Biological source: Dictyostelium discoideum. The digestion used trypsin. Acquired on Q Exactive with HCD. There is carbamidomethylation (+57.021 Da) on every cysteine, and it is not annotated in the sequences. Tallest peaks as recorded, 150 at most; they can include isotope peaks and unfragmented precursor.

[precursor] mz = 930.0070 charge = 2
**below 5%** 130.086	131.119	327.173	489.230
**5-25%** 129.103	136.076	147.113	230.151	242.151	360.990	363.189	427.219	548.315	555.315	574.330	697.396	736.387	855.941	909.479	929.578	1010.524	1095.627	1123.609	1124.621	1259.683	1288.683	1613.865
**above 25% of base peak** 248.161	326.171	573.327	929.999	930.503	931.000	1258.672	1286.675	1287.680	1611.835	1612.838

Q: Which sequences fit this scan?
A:
  IQIEGRPDTIYPLDTK (99%)

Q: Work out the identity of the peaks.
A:
* 929.999 = p^2
* 930.503 = p^2 iso1
* 1286.675 = b11
* 573.327 = y5
* 248.161 = y2
* 1611.835 = b14
* 1287.680 = b11 iso1
* 931.000 = p^2 iso2
* 1612.838 = b14 iso1
* 326.171 = int PLD
* 1258.672 = a11
* 363.189 = y3
* 1123.609 = b10
* 1259.683 = a11 iso1
* 1124.621 = b10 iso1
* 574.330 = y5 iso1
* 909.479 = b8
* 242.151 = b2
* 1288.683 = b11 iso2
* 736.387 = y6
* 427.219 = int PDTI
* 147.113 = y1
* 1010.524 = b9
* 136.076 = imm(Y)
* 697.396 = b6
* 129.103 = y1-18
* 555.315 = y5-18
* 230.151 = y2-18
* 327.173 = int PLD iso1
* 130.086 = y1-17